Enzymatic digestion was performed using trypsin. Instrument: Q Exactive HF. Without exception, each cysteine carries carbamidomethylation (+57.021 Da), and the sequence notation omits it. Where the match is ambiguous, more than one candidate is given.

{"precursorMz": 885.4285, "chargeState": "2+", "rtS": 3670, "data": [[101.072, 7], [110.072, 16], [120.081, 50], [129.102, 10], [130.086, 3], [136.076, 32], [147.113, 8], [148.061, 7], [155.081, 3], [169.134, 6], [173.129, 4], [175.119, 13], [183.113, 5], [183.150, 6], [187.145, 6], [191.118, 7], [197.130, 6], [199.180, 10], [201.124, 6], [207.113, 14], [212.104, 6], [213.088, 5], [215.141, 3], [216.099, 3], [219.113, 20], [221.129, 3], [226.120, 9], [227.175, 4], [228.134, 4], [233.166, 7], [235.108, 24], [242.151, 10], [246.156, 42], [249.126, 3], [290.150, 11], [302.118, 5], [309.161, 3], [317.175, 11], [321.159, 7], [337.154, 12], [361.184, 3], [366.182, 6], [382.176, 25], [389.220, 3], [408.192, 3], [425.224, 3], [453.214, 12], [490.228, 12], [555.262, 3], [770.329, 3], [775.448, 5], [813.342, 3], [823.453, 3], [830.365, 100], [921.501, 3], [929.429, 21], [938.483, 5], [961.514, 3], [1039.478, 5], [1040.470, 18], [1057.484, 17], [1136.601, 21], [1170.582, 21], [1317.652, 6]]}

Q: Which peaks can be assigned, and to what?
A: 175.12 = y1 +R, 246.16 = y2 +A, 361.18 = y3 +D, 490.23 = y4 +E, 830.37 = y7 +PQD, 929.43 = y8 +V, 1057.48 = y9 +Q, 1170.58 = y10 +I, 1317.65 = y11 +F, 235.11 = b2 +YA, 382.18 = b3 +F, 453.21 = b4 +A, 813.34 = y7-NH3, 1039.48 = y9-H2O, 1040.47 = y9-NH3, 207.11 = a2, 169.13 = VP-CO internal, 191.12 = AF-CO internal, 197.13 = VP internal, 219.11 = AF internal, 226.12 = PQ internal, 228.13 = QV internal, 242.15 = IQ internal, 290.15 = AFA internal, 366.18 = FAF internal, 389.22 = FIQ internal, 101.07 = imm(Q), 120.08 = imm(F), 136.08 = imm(Y)

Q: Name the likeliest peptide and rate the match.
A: YAFAFIQVPQDEDAR - confident

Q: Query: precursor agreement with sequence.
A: The error is +0.2 ppm relative to the theoretical m/z of 885.4283.